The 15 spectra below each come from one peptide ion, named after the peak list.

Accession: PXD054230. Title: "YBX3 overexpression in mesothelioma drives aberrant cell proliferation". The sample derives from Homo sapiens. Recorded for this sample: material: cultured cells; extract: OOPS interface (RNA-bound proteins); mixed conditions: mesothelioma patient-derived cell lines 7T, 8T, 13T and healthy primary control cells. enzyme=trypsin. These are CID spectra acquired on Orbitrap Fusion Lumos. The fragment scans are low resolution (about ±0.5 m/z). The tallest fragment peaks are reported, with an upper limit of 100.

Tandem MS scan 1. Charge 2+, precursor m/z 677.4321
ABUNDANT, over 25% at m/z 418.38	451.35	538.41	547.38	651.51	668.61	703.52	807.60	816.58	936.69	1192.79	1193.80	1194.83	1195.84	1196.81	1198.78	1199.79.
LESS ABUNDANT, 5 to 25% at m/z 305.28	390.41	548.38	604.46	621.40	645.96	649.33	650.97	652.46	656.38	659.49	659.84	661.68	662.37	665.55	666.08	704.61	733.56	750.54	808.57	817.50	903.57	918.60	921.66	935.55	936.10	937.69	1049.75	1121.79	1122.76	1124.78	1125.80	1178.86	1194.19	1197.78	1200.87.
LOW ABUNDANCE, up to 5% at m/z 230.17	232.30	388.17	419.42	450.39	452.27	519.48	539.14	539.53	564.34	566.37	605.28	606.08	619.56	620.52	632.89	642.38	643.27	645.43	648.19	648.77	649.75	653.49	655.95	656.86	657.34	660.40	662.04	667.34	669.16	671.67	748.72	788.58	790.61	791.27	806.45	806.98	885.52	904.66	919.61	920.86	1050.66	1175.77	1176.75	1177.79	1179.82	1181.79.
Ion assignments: 451.35: y1 +K[TMTpro], 538.41: y2 +S, 651.51: y3 +I, 750.54: y4 +V, 807.60: y5 +G, 936.69: y6 +E, 418.38: b1 +[TMTpro]-L, 547.38: b2 +E, 604.46: b3 +G, 703.52: b4 +V, 816.58: b5 +I, 903.57: b6 +S, 733.56: y4-NH3, 790.61: y5-NH3, 918.60: y6-H2O, 885.52: b6-H2O, 390.41: a1, 519.48: a2, 788.58: a5, 668.61: p-H2O^2, 419.42: b1+i, 452.27: y1+i, 548.38: b2+i, 605.28: b3+i, 652.46: y3+i, 704.61: b4+i, 808.57: y5+i, 817.50: b5+i, 904.66: b6+i, 937.69: y6+i
Best match: [TMTpro]-LEGVISK[TMTpro]
Conf.: 0.98
Also possible: none
Modified residues: a TMTpro tag on the N-terminus and a TMTpro tag on K7
Molecular formula: C49[13C]14H110N10[15N]4O17

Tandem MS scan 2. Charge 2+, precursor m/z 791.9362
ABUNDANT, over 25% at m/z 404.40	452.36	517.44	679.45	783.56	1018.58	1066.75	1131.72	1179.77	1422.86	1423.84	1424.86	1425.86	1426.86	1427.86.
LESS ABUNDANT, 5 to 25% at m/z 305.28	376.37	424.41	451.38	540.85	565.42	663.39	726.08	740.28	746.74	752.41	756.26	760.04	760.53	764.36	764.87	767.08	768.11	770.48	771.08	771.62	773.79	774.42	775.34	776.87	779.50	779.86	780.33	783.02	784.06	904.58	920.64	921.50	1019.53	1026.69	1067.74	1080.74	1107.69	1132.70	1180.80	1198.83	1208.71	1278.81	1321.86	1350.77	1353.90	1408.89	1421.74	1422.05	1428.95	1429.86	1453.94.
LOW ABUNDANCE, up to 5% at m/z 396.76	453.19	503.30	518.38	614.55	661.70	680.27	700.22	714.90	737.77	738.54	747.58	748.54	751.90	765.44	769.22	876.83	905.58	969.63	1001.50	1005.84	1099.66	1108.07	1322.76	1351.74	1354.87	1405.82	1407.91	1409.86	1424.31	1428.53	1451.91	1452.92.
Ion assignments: 503.30: y4, 663.39: y5 +C[Carbamidomethyl], 904.58: y7 +IQ, 1018.58: y8 +N, 1131.72: y9 +L, 452.36: b1 +[TMTpro]-F, 565.42: b2 +L, 679.45: b3 +N, 920.64: b5 +IQ, 1080.74: b6 +C[Carbamidomethyl], 1208.71: b7 +Q, 1321.86: b8 +L, 1408.89: b9 +S, 1001.50: y8-NH3, 424.41: a1, 774.42: y6-NH3 or b4-H2O, 783.02: p-H2O^2, 453.19: b1+i, 680.27: b3+i, 905.58: y7+i, 921.50: b5+i, 1019.53: y8+i, 1132.70: y9+i, 1322.76: b8+i, 1409.86: b9+i
Best match: [TMTpro]-FLNIQC[Carbamidomethyl]QLSR
Conf.: 0.99
Also possible: none
Modified residues: a TMTpro tag on the N-terminus and carbamidomethylation on C6
Molecular formula: C63[13C]7H116N18[15N]2O19S
Protein match: 3'-5' exoribonuclease 1 (ERI1, Q8IV48)

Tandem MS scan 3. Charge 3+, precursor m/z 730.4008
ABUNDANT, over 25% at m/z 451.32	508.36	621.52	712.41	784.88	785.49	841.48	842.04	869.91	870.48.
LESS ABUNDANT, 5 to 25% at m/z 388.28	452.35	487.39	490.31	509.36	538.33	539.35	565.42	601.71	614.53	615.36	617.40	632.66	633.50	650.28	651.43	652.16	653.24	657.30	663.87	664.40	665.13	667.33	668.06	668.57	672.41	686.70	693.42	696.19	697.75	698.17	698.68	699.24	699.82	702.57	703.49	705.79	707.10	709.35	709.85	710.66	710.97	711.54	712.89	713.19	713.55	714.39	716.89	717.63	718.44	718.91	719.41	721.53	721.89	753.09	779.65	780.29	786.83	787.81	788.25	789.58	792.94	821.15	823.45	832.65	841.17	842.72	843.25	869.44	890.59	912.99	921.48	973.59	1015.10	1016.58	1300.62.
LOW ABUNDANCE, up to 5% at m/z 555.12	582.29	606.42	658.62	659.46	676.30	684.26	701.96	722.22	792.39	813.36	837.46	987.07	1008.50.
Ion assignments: 451.32: y1 +K[TMTpro], 508.36: y2 +G, 621.52: y3 +L, 676.30: b4, 789.58: b5 +I, 890.59: b6 +T, 663.87: b10^2, 784.88: b12^2 +EI, 841.48: b13^2 +L, 869.91: b14^2 +G, 719.41: b11-H2O^2, 832.65: b13-H2O^2, 452.35: y1+i, 509.36: y2+i
Best match: [TMTpro]-EAGNITTDGYEILGK[TMTpro]
Conf.: 0.99
Also possible: none
Modified residues: a TMTpro tag on the N-terminus and a TMTpro tag on K15
Molecular formula: C84[13C]14H159N19[15N]4O32
Protein match: Collagen alpha-1(XII) chain (COL12A1, Q99715)

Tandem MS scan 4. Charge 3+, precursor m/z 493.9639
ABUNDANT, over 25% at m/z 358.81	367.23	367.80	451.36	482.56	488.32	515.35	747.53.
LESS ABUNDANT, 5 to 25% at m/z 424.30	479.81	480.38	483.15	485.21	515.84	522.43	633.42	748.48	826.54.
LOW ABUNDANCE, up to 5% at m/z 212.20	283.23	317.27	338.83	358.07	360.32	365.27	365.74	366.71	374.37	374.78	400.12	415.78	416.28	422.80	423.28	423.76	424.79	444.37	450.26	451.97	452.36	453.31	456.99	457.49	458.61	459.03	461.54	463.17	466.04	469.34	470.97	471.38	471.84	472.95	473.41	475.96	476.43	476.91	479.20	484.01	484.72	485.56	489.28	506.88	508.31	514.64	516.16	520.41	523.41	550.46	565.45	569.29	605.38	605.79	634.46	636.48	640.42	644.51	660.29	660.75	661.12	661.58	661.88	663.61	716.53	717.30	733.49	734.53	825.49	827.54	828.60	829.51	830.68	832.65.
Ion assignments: 451.36: y1 +K[TMTpro], 522.43: y2 +A, 636.48: y3 +N, 733.49: y4 +P, 367.23: y4^2, 424.30: y5^2 +N, 520.41: b3 +[TMTpro]-GTG, 633.42: b4 +L, 317.27: b4^2, 747.53: b5 +N, 422.80: b6^2 +P, 479.81: b7^2 +N, 515.35: b8^2 +A, 826.54: b6-H2O, 488.32: p-H2O^3, 523.41: y2+i, 634.46: b4+i, 734.53: y4+i, 748.48: b5+i
Best match: [TMTpro]-GTGLNPNAK[TMTpro]
Conf.: 0.99
Also possible: none
Modified residues: a TMTpro tag on the N-terminus and a TMTpro tag on K9
Molecular formula: C52[13C]14H112N14[15N]4O19
Protein match: La-related protein 4 (LARP4, Q71RC2)

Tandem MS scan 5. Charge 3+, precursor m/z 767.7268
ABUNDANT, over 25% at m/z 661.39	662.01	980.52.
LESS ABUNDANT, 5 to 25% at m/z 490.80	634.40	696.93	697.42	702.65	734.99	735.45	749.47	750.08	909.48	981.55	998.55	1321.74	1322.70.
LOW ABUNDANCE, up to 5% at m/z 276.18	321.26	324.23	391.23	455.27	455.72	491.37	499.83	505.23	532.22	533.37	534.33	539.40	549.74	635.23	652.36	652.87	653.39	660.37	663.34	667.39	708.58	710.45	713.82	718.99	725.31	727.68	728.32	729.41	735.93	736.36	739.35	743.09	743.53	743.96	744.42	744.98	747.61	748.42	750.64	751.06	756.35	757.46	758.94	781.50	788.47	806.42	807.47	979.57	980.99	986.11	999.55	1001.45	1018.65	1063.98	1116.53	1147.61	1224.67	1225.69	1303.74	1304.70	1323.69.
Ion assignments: 998.55: y8, 499.83: y8^2, 1224.67: y10 +PE, 1321.74: y11 +P, 661.39: y11^2, 696.93: y12^2 +A, 634.40: b3 +[TMTpro]-EAE, 909.48: b5 +FQ, 980.52: b6 +A, 490.80: y8-H2O^2 or b6^2, 635.23: b3+i, 1225.69: y10+i, 1322.70: y11+i
Best match: [TMTpro]-EAEFQAPPEPIQQEVER
Conf.: 0.99
Also possible: none
Modified residues: a TMTpro tag on the N-terminus
Molecular formula: C95[13C]7H158N24[15N]2O34
Protein match: Golgi integral membrane protein 4 (GOLIM4, O00461)

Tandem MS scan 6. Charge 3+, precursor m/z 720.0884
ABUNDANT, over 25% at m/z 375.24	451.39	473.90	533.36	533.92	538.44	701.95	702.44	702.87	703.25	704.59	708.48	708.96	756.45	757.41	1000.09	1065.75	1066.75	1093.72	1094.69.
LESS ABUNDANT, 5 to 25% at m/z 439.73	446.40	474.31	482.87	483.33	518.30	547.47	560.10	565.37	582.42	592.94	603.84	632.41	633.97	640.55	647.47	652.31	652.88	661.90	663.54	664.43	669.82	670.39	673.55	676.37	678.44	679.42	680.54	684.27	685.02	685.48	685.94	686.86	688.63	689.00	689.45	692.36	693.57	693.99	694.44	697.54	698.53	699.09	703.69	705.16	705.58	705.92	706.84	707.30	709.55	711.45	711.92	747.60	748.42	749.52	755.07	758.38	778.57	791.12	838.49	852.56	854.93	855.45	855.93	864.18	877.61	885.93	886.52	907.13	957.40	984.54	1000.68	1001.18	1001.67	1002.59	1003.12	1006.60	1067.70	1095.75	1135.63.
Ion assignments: 756.45: y8, 855.45: y9 +V, 1065.75: y11 +PL, 533.36: y11^2, 678.44: b3 +[TMTpro]-ILF, 877.61: b5 +AQ, 1093.72: b7 +SE, 701.95: b10^2 +PLV, 957.40: b16^2, 757.41: y8+i, 1094.69: b7+i
Best match: [TMTpro]-ILFAQSEPLVPSAAALAR
Conf.: 0.90
Also possible: none
Modified residues: a TMTpro tag on the N-terminus
Molecular formula: C93[13C]7H165N23[15N]2O27
Protein match: Protein FAM83H (FAM83H, Q6ZRV2)

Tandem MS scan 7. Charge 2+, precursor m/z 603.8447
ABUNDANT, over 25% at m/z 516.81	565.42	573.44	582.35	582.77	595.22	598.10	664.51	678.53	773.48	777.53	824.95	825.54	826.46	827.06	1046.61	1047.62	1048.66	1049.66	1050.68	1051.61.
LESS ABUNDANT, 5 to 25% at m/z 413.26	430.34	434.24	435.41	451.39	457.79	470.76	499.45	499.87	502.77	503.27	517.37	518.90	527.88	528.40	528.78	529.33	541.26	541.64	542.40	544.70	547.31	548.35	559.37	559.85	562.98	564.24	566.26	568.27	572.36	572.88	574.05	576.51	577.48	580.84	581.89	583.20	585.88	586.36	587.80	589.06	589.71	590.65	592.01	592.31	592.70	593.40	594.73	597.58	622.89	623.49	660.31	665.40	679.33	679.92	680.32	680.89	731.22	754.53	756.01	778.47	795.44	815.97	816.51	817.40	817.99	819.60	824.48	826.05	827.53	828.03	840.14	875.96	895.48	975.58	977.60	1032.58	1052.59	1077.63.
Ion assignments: 430.34: y4, 773.48: y7 +LMV, 434.24: b1 +[TMTpro]-E, 547.31: b2 +L, 678.53: b3 +M, 777.53: b4 +V, 1032.58: b7 +PGT, 529.33: y5 or b2-H2O, 660.31: y6 or b3-H2O, 595.22: p-H2O^2, 679.33: b3+i, 778.47: b4+i
Best match: [TMTpro]-ELMVPGTR
Conf.: 0.90
Also possible: none
Modified residues: a TMTpro tag on the N-terminus
Molecular formula: C46[13C]7H92N12[15N]2O15S

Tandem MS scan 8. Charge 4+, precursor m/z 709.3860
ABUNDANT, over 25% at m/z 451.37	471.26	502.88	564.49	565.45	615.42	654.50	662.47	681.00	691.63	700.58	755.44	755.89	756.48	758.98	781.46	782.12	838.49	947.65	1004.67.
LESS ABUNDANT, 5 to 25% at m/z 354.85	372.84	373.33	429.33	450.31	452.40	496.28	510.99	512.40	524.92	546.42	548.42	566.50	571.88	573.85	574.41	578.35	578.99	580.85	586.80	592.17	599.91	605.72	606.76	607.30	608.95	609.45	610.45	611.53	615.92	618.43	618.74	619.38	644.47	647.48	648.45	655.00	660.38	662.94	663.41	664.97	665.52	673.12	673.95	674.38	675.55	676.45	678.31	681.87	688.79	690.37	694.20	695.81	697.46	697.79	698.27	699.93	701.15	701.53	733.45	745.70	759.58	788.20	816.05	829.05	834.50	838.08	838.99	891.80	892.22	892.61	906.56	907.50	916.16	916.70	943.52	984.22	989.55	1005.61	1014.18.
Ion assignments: 607.30: y2 +K[TMTpro]R, 662.47: y8^2, 755.44: y10^2 +VS, 829.05: y11^2 +F, 916.16: y13^2 +SS, 989.55: y14^2 +F, 647.48: b4, 1004.67: b7 +PIF, 906.56: b14^2, 648.45: b4+i, 1005.61: b7+i
Best match: [TMTpro]-SAALPIFSSFVSNWDEATK[TMTpro]R
Conf.: 0.99
Also possible: none
Modified residues: a TMTpro tag on the N-terminus and a TMTpro tag on K19
Molecular formula: C117[13C]14H202N28[15N]4O37
Protein match: Ribosomal L1 domain-containing protein 1 (RSL1D1, O76021)

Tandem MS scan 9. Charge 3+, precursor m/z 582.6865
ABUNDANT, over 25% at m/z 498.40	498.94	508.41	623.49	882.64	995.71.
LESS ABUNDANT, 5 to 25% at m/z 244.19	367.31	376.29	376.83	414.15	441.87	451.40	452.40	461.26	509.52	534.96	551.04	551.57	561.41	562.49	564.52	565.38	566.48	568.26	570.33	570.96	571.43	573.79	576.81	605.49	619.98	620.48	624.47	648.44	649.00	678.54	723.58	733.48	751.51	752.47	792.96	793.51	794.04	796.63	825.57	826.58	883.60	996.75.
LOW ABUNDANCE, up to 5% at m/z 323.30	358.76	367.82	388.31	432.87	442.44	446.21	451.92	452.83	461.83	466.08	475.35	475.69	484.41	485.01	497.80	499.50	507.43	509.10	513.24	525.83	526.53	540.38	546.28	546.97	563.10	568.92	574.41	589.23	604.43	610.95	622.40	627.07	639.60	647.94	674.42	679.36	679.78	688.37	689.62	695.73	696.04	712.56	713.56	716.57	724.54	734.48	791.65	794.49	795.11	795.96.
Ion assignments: 451.40: y1 +K[TMTpro], 508.41: y2 +G, 623.49: y3 +D, 751.51: y4 +Q, 376.29: y4^2, 461.26: y6^2 +GI, 534.96: y7^2 +F, 565.38: b2 +[TMTpro]-FL, 678.54: b3 +L, 825.57: b4 +F, 882.64: b5 +G, 441.87: b5^2, 995.71: b6 +I, 498.40: b6^2, 562.49: b7^2 +Q, 619.98: b8^2 +D, 605.49: y3-H2O, 733.48: y4-H2O, 576.81: p-H2O^3, 566.48: b2+i, 624.47: y3+i, 679.36: b3+i, 752.47: y4+i, 826.58: b4+i, 883.60: b5+i, 996.75: b6+i
Best match: [TMTpro]-FLLFGIQDGK[TMTpro]
Conf.: 0.99
Also possible: none
Modified residues: a TMTpro tag on the N-terminus and a TMTpro tag on K10
Molecular formula: C71[13C]14H134N14[15N]4O20
Protein match: Tenascin-X (TNXB, P22105)

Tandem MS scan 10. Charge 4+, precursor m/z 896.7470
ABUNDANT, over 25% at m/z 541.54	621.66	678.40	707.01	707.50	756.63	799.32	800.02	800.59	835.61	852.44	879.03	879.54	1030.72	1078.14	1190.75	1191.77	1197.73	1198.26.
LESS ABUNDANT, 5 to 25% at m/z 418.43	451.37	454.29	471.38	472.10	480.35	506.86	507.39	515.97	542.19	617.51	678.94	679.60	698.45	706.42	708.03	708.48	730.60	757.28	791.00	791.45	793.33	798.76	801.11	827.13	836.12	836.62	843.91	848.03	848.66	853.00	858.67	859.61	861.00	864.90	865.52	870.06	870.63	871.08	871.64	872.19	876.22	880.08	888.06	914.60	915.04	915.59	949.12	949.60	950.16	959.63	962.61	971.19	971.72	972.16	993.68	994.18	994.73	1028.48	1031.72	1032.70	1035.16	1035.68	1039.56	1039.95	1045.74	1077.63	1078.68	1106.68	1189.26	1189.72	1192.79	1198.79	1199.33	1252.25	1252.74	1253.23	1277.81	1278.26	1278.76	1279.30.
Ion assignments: 451.37: y1 +K[TMTpro], 541.54: y4^2 +PTK[TMTpro], 678.40: y6^2 +NC[Carbamidomethyl], 707.01: y7^2 +G, 756.63: y8^2 +V, 800.02: y9^2 +S, 835.61: y10^2 +A, 914.60: y12^2 +SA, 971.19: y13^2 +L, 1035.16: y14^2 +Q, 1197.73: y17^2 +PDL, 1277.81: y18^2 +C[Carbamidomethyl], 418.43: b1 +[TMTpro]-I, 617.51: b3 +QA, 730.60: b4 +L, 858.67: b5 +Q, 959.63: b6 +T, 1030.72: b7 +A, 1190.75: b8 +C[Carbamidomethyl], 879.03: b13^2, 993.68: b16^2 +SAA, 1252.25: b21^2, 865.52: y2-H2O, 949.12: b15-H2O^2, 859.61: b5+i, 1031.72: b7+i, 1191.77: b8+i
Best match: [TMTpro]-IQALQTAC[Carbamidomethyl]PDLQLSAASVGNC[Carbamidomethyl]PTK[TMTpro]K[TMTpro]
Conf.: 0.99
Also possible: none
Modified residues: a TMTpro tag on the N-terminus, carbamidomethylation on C8, carbamidomethylation on C21, a TMTpro tag on K24 and a TMTpro tag on K25
Molecular formula: C136[13C]21H266N36[15N]6O47S2
Protein match: Pericentriolar material 1 protein (PCM1, Q15154)

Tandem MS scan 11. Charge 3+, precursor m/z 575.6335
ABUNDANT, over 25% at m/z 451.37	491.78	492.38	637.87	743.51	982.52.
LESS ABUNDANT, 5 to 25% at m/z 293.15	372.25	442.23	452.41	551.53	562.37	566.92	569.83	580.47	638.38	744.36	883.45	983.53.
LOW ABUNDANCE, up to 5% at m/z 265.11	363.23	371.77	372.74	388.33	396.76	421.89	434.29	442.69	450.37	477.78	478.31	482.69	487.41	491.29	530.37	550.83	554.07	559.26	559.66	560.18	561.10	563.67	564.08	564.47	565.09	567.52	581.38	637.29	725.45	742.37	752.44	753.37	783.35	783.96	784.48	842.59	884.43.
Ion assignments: 451.37: y1 +K[TMTpro], 580.47: y2 +E, 743.51: y3 +Y, 372.25: y3^2, 842.59: y4 +V, 421.89: y4^2, 434.29: b1 +[TMTpro]-E, 752.44: b4 +TGC[Carbamidomethyl], 883.45: b5 +M, 442.23: b5^2, 982.52: b6 +V, 491.78: b6^2, 562.37: y2-H2O, 725.45: y3-H2O, 452.41: y1+i, 581.38: y2+i, 744.36: y3+i, 753.37: b4+i, 884.43: b5+i, 983.53: b6+i
Best match: [TMTpro]-ETGC[Carbamidomethyl]MVYEK[TMTpro]
Conf.: 0.99
Also possible: none
Modified residues: a TMTpro tag on the N-terminus, carbamidomethylation on C4 and a TMTpro tag on K9
Molecular formula: C62[13C]14H123N13[15N]4O23S2
Protein match: Sodium-coupled neutral amino acid symporter 1 (SLC38A1, Q9H2H9)

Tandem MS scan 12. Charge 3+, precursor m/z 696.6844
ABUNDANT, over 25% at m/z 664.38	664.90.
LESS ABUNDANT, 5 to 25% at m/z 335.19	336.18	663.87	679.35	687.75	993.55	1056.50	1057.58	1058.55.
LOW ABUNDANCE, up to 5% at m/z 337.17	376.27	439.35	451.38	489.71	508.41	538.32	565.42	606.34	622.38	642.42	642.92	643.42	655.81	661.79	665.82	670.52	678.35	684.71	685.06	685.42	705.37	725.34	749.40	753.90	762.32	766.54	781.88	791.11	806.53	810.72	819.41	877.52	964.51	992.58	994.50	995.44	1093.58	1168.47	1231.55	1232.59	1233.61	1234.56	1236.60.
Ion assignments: 451.38: y1 +K[TMTpro], 508.41: y2 +G, 565.42: y3 +G, 622.38: y4 +G, 679.35: y5 +G, 877.52: b7, 964.51: b8 +S, 1093.58: b9 +E, 705.37: b12^2 +DNS, 791.11: b15^2 +GGG
Best match: [TMTpro]-ASGTQGASEDNSGGGGK[TMTpro]
Conf.: 0.90
Also possible: none
Modified residues: a TMTpro tag on the N-terminus and a TMTpro tag on K17
Molecular formula: C71[13C]14H140N22[15N]4O34
Protein match: Retinoic acid-induced protein 1 (RAI1, Q7Z5J4)

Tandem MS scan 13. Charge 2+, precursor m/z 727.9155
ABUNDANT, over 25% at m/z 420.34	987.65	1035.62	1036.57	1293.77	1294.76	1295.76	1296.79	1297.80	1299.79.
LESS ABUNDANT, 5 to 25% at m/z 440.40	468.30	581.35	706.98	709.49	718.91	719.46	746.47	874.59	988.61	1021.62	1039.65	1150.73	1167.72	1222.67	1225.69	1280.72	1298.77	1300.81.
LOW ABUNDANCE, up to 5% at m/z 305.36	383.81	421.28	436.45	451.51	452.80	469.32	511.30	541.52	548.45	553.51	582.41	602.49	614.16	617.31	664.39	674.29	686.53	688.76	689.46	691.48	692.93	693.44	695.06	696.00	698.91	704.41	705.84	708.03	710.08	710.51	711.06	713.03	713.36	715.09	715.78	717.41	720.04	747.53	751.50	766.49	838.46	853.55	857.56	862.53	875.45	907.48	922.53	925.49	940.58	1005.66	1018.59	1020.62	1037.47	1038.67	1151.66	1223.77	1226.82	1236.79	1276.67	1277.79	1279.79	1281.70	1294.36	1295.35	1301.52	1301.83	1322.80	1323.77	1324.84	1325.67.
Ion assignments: 602.49: y5, 689.46: y6 +S, 746.47: y7 +G, 874.59: y8 +Q, 987.65: y9 +L, 468.30: b1 +[TMTpro]-Y, 581.35: b2 +L, 709.49: b3 +Q, 766.49: b4 +G, 853.55: b5 +S, 940.58: b6 +S, 1039.65: b7 +V, 1167.72: b8 +Q, 1280.72: b9 +L, 857.56: y8-NH3, 922.53: b6-H2O, 1021.62: b7-H2O, 1150.73: b8-NH3, 440.40: a1, 553.51: a2, 718.91: p-H2O^2, 469.32: b1+i, 582.41: b2+i, 747.53: y7+i, 875.45: y8+i, 988.61: y9+i, 1151.66: b8-NH3+i, 1281.70: b9+i
Best match: [TMTpro]-YLQGSSVQLR
Conf.: 0.99
Also possible: none
Modified residues: a TMTpro tag on the N-terminus
Molecular formula: C58[13C]7H108N16[15N]2O19
Protein match: Vasorin (VASN, Q6EMK4)

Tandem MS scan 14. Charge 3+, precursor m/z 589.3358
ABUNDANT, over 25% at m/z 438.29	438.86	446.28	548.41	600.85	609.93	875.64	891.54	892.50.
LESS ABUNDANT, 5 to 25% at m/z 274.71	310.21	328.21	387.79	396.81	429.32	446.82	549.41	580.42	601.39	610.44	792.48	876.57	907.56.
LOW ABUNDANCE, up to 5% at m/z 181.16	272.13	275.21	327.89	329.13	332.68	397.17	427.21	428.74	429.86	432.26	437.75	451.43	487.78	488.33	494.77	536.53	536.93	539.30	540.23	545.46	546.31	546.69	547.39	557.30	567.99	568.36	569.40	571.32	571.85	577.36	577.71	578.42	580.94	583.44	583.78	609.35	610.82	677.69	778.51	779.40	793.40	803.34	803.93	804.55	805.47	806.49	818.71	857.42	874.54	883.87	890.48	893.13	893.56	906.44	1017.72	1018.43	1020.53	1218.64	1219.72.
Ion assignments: 451.43: y1 +K[TMTpro], 548.41: y2 +P, 274.71: y2^2, 875.64: y5 +PTE, 438.29: y5^2, 487.78: y6^2 +V, 577.36: b4, 792.48: b6 +SQ, 396.81: b6^2, 891.54: b7 +V, 446.28: b7^2, 494.77: b8^2 +P, 1218.64: b10 +TE, 609.93: b10^2, 857.42: y5-H2O, 387.79: b6-H2O^2, 600.85: b10-H2O^2, 583.44: p-H2O^3, 549.41: y2+i, 793.40: b6+i, 876.57: y5+i, 892.50: b7+i, 1219.72: b10+i
Best match: [TMTpro]-AGSGSQVPTEPK[TMTpro]
Conf.: 0.99
Also possible: none
Modified residues: a TMTpro tag on the N-terminus and a TMTpro tag on K12
Molecular formula: C64[13C]14H130N16[15N]4O25
Protein match: Syndecan-4 (SDC4, P31431)

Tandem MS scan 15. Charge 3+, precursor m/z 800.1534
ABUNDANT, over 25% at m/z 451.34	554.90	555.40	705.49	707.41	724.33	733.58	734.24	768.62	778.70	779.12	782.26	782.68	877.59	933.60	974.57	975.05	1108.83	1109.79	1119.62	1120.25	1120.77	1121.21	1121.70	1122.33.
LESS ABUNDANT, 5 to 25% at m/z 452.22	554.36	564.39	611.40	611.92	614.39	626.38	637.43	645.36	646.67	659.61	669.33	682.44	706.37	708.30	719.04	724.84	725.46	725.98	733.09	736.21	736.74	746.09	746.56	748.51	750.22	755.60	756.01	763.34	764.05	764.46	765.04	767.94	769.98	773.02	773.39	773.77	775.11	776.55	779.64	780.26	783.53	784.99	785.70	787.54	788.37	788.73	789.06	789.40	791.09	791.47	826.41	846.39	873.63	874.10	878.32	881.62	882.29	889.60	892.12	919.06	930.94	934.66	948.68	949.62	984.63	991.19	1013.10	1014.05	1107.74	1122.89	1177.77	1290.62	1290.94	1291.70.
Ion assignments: 451.34: y1 +K[TMTpro], 1108.83: y4 +PQK[TMTpro], 554.90: y4^2, 733.58: y7^2 +PFI, 991.19: y12^2, 705.49: b4, 933.60: b6 +VE, 1177.77: b8 +PF, 1290.94: b9 +I, 452.22: y1+i, 706.37: b4+i, 934.66: b6+i, 1109.79: y4+i
Best match: [TMTpro]-LSAEVEPFIPQK[TMTpro]K[TMTpro]
Conf.: 0.95
Also possible: none
Modified residues: a TMTpro tag on the N-terminus, a TMTpro tag on K12 and a TMTpro tag on K13
Molecular formula: C93[13C]21H187N19[15N]6O29
Protein match: Selenocysteine insertion sequence-binding protein 2-like (SECISBP2L, Q93073)